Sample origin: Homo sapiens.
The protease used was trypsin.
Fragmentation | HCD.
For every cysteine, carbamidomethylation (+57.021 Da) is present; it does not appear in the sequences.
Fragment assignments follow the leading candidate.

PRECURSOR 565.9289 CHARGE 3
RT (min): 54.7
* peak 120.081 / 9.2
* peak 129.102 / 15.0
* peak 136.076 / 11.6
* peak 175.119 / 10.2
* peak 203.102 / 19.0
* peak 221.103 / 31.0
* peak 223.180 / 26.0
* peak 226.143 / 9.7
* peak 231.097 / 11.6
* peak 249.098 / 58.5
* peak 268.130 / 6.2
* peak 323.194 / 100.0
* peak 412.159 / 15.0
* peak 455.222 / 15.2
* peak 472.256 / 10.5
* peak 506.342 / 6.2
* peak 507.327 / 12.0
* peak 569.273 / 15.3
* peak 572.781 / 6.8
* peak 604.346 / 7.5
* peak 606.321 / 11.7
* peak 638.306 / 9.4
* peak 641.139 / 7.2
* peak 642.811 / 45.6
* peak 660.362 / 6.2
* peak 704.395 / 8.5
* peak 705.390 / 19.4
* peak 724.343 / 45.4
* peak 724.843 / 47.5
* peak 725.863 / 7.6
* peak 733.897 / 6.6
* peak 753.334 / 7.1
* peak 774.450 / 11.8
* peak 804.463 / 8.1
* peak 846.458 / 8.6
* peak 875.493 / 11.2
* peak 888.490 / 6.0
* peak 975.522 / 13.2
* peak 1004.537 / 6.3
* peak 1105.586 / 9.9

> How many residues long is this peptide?
A total of 13 residues.

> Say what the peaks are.
  175.119 y1
  638.306 y5
  753.334 y6
  455.222 y7²⁺
  569.273 y9²⁺
  642.811 y10²⁺
  724.343 y11²⁺
  249.098 b2
  412.159 b3
  221.103 a2
  120.081 Imm-F
  136.076 Imm-Y
  724.843 y11²⁺+i

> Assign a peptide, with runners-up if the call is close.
{"[-17.0265]-QHYFIDRDGQMFR": "confident"}
Likely interfering peptide: TEFTLTEAVVESSRK, charge 3, m/z 566.30; its peaks: b2 231.097, y5 606.321, y6 705.390, y8 875.493, y9 1004.537, y10 1105.586